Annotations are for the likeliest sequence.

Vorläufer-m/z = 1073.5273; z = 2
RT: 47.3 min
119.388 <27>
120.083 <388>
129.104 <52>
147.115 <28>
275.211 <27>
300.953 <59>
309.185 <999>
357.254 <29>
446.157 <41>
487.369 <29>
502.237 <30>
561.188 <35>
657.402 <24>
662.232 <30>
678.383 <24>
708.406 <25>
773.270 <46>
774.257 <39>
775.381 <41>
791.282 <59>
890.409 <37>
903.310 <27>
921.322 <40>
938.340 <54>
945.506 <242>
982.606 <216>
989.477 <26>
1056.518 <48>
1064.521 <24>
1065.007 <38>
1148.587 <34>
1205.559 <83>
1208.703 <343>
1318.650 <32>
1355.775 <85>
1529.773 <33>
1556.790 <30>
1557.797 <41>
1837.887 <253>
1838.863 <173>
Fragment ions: 120.083 imm. F; 1208.703 y11; 982.606 y9; 1355.775 y12; 791.282 b7; 938.340 b8; 129.104 y1-H2O; 773.270 b7-H2O; 446.157 b4; 921.322 b8-NH3; 774.257 b7-NH3; 1065.007 p-NH3^2+; 561.188 b5; 662.232 b6; 487.369 y4; 147.115 y1; 275.211 y2; 1064.521 p-H2O^2+; 678.383 y12^2+
Proposed peptide: DSNEDTEFPEPPSVDVIKK (99%)
PTMs: none; Chemical formula: C93H144N22O36; Calculated mass: 2145.0114 Da; Precursor mass error: +13.4 ppm; Bonds covered: 9 of 18; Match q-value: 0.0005; Protein: ABC transporter permease (BTBSAS_50134, A0A1D2LMK8); Location: 72-90; Order not shown by the fragments: D1-E4, P9-E10, P11-D15, V16-I17

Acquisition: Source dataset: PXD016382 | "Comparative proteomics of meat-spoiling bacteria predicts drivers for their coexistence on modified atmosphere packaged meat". Conditions of this sample: material: bacterial cells; medium: meat simulation medium; time: exponential growth phase. The protease here was trypsin. The measurements used Q Exactive HF-X as the mass spectrometer and HCD for fragmentation.